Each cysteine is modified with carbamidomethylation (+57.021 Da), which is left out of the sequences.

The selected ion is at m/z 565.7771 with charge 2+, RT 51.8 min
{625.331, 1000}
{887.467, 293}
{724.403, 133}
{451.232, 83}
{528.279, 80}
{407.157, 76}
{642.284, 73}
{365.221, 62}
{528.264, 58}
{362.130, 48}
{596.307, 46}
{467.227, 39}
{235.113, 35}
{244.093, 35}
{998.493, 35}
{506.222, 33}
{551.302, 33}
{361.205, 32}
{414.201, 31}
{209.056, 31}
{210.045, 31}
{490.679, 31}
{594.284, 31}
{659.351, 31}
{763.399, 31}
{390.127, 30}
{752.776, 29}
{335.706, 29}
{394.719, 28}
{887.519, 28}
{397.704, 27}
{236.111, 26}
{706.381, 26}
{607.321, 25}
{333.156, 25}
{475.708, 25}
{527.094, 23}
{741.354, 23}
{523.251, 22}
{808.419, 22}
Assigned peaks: y3 +AFK at 365.221; y4 +Y at 528.279; y5 +P at 625.331; y6 +V at 724.403; y7 +Y at 887.467; b2 +DQ at 244.093; b3 +Y at 407.157; b4 +V at 506.222; y8-NH3 at 998.493; b3-NH3 at 390.127
Interpretation: DQYVPYAFK
Confidence: 0.99
Mods: none; Elemental formula: C55H75N11O15; Calculated monoisotopic mass: 1129.5444 Da; Mass error: -4.2 ppm; Intensity explained: 63%; Bonds covered: 5 of 8; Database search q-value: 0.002; Order taken from the database: D1-Q2, A7-K9

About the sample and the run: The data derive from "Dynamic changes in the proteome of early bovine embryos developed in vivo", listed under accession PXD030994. Sample from Bos taurus. Embryo pools lysed, reduced, alkylated and Trypsin/LysC digested with PreOmics iST kit; one embryo-equivalent (~300 ng) on Aurora C18 nanoLC column, 120 min gradient, timsTOF Pro DDA-PASEF; spectral counting quantification. The digest was prepared with trypsin. MS used: timsTOF Pro.